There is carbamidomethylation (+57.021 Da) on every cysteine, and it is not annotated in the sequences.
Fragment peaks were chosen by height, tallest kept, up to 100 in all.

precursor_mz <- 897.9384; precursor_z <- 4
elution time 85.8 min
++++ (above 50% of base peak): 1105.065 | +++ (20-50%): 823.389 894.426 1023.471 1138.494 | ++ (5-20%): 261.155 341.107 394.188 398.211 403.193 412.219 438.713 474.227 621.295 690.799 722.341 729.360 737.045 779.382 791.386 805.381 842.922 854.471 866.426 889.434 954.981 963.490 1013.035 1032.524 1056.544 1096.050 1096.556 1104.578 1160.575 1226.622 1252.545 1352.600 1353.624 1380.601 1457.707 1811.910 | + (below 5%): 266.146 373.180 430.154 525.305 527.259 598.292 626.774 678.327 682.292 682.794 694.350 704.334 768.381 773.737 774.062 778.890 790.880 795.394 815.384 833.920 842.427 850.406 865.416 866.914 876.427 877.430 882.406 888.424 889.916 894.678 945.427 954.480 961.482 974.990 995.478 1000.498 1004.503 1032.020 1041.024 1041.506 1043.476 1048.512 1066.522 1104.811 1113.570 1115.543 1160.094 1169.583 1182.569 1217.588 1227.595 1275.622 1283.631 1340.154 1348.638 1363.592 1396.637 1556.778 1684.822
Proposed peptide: RSETFTTAEDNQPSVQIQVFQGEREIAQ[Deamidated]HNK
Match probability: 0.95
Chemical formula: C152H238N46O55
Theoretical neutral mass: 3587.7241 Da
Precursor error: +0.1 ppm
Matched intensity: 72%
Bond coverage: 21 of 30
Ion assignments:
261.155	y2
398.211	y3
527.259	y4
598.292	y5
1182.569	y10
1457.707	y12
729.360	y12(2+)
1556.778	y13
778.890	y13(2+)
1684.822	y14
842.922	y14(2+)
963.490	y16(2+)
1013.035	y17(2+)
1056.544	y18(2+)
1105.065	y19(2+)
737.045	y19(3+)
1283.631	y22(2+)
373.180	b3
474.227	b4
621.295	b5
722.341	b6
823.389	b7
894.426	b8
1023.471	b9
1138.494	b10
1252.545	b11
626.774	b11(2+)
1380.601	b12
690.799	b12(2+)
1066.522	b19(2+)
694.350	y6-NH3
833.920	y14-H2O(2+)
954.480	y16-H2O(2+)
954.981	y16-NH3(2+)
1004.503	y17-NH3(2+)
1096.050	y19-H2O(2+)
1096.556	y19-NH3(2+)
1160.094	y20-H2O(2+)
1160.575	y20-NH3(2+)
1217.588	y21-NH3(2+)
704.334	b6-H2O
805.381	b7-H2O
403.193	b7-H2O(2+)
876.427	b8-H2O
438.713	b8-H2O(2+)
682.292	b12-NH3(2+)
795.394	a7
995.478	a9
1352.600	a12
412.219	internal QPSV
430.154	internal AEDN
525.305	internal PSVQI
682.794	b12-NH3(2+)+i

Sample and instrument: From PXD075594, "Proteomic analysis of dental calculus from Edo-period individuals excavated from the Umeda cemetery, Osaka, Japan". Conditions of this sample: organism: Homo sapiens; material: dental calculus (archaeological). enzyme=trypsin. Fragment spectra were generated by HCD and measured on Q Exactive Plus.